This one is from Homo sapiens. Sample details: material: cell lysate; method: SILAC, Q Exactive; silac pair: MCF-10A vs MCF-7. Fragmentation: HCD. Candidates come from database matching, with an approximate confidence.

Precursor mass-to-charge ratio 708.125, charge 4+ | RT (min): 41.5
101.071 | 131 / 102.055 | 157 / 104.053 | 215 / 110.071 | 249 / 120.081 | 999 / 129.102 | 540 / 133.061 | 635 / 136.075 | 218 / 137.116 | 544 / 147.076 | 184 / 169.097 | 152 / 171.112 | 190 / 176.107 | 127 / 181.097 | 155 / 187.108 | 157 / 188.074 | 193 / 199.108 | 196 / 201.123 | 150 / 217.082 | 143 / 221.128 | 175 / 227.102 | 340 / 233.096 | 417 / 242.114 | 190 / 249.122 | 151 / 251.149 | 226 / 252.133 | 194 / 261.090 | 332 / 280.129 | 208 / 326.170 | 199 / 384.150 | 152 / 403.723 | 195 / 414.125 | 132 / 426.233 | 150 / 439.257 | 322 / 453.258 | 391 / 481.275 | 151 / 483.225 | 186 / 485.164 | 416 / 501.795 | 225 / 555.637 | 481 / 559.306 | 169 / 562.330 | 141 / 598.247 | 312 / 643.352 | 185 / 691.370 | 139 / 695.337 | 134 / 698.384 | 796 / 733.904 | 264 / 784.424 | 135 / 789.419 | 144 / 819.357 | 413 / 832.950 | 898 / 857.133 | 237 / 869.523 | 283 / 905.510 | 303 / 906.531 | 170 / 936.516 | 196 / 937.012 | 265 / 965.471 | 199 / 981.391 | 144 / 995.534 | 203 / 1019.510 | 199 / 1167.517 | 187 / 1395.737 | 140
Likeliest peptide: MEPPASKVPEVPTAPATDAAPKRVEIQ
Match probability: 90%
Could also be: -
Modifications: none
Formula: C124H205N33O40S
Source protein: Septin-9 (SEPTIN9, Q9UHD8)
Protein positions: 165-191
Peaks accounted for:
101.071 | 131 = imm(Q) / 102.055 | 157 = imm(E) / 104.053 | 215 = imm(M) / 110.071 | 249 = ? / 120.081 | 999 = ? / 129.102 | 540 = ? / 133.061 | 635 = ? / 136.075 | 218 = ? / 137.116 | 544 = ? / 147.076 | 184 = y1 / 169.097 | 152 = ? / 171.112 | 190 = ? / 176.107 | 127 = ? / 181.097 | 155 = ? / 187.108 | 157 = ? / 188.074 | 193 = ? / 199.108 | 196 = ? / 201.123 | 150 = ? / 217.082 | 143 = ? / 221.128 | 175 = ? / 227.102 | 340 = ? / 233.096 | 417 = a2 / 242.114 | 190 = ? / 249.122 | 151 = ? / 251.149 | 226 = ? / 252.133 | 194 = ? / 261.090 | 332 = b2 / 280.129 | 208 = ? / 326.170 | 199 = internal-VPE / 384.150 | 152 = ? / 403.723 | 195 = ? / 414.125 | 132 = ? / 426.233 | 150 = ? / 439.257 | 322 = ? / 453.258 | 391 = ? / 481.275 | 151 = internal-PPASK / 483.225 | 186 = ? / 485.164 | 416 = ? / 501.795 | 225 = ? / 555.637 | 481 = y16(3+) / 559.306 | 169 = ? / 562.330 | 141 = ? / 598.247 | 312 = ? / 643.352 | 185 = ? / 691.370 | 139 = ? / 695.337 | 134 = ? / 698.384 | 796 = y13(2+) / 733.904 | 264 = y14(2+) / 784.424 | 135 = y15(2+) / 789.419 | 144 = ? / 819.357 | 413 = ? / 832.950 | 898 = y16(2+) / 857.133 | 237 = y25(3+) / 869.523 | 283 = y7 / 905.510 | 303 = ? / 906.531 | 170 = ? / 936.516 | 196 = ? / 937.012 | 265 = ? / 965.471 | 199 = ? / 981.391 | 144 = ? / 995.534 | 203 = y19(2+) / 1019.510 | 199 = ? / 1167.517 | 187 = ? / 1395.737 | 140 = ?